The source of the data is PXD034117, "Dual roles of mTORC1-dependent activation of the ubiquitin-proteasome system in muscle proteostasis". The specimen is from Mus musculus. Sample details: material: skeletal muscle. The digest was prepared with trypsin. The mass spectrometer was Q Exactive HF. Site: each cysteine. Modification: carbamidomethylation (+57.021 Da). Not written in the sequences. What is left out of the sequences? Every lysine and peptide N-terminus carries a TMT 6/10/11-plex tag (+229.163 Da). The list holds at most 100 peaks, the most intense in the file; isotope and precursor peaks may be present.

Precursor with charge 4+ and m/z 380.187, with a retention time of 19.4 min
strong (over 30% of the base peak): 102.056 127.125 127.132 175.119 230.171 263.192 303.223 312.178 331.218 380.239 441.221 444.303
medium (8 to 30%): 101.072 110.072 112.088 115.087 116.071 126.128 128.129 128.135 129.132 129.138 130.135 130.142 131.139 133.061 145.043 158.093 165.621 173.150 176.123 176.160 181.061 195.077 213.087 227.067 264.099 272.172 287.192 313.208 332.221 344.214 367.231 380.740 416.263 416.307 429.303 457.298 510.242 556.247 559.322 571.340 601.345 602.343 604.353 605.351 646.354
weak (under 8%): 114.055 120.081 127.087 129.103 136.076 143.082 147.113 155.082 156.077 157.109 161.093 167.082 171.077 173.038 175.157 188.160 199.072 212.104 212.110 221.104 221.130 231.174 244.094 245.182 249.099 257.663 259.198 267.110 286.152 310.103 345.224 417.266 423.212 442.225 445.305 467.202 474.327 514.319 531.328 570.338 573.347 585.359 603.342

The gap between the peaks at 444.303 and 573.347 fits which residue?
Gap: 129.044 | Match: glutamate (E) | Residue mass: 129.043

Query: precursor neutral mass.
Subtract 1.00728 from the m/z and multiply the result by 4: 1516.719 Da.

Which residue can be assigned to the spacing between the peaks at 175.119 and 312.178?
The gap amounts to 137.059; the matching residue is histidine (H) at residue mass 137.059.

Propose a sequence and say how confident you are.
TLEDQM(ox)NEHR, confident

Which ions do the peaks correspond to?
Imm-Q 101.07; Imm-E 102.06; Imm-H 110.07; Imm-R-NH3 112.09; tag reporter 126.13; tag reporter 127.13; tag reporter 127.13; tag reporter 128.13; tag reporter 128.14; tag reporter 129.13; tag reporter 129.14; tag reporter 130.14; tag reporter 130.14; tag reporter 131.14; y1-H2O 157.11; y1-NH3 158.09; y1 175.12; y1+i 176.12; y3-H2O^2 212.11; whole tag 230.17; whole tag+i 231.17; a1 303.22; y2 312.18; b1 331.22; b1+i 332.22; a2 416.31; y3-H2O 423.21; y3 441.22; y3+i 442.23; b2 444.30; b2+i 445.31; b3 573.35

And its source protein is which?
Myosin-7 (Myh7, Q91Z83), residues 1251 to 1260.

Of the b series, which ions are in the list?
b1, b2 and b3.